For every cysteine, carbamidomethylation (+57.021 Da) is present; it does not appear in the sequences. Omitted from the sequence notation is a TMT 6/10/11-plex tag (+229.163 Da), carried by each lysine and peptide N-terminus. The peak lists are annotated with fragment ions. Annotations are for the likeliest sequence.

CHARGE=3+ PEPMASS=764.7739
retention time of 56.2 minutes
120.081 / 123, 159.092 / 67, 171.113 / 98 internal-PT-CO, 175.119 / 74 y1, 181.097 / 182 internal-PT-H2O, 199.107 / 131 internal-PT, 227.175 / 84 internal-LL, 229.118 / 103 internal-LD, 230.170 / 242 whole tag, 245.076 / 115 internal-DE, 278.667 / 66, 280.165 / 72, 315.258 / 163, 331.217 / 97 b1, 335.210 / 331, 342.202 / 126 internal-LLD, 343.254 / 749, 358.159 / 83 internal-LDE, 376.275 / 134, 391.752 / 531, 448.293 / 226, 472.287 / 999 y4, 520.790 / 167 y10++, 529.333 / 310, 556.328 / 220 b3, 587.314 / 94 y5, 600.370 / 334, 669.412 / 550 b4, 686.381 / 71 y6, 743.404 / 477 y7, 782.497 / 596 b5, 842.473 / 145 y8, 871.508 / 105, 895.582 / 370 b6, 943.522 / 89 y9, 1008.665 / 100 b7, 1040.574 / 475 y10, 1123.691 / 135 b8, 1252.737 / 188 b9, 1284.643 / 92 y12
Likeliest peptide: TPQLLLLDEPTVGVDPLSR, very high, 99%
Backbone bonds with an ion: 15 of 18 | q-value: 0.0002 | Organism: Oceanidesulfovibrio marinus | Order not fixed by the main ion series: P2-Q3, P16-S18

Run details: Sample from Oceanidesulfovibrio marinus. The sample was digested using trypsin. Fragmentation by HCD; spectra measured on Q Exactive Plus.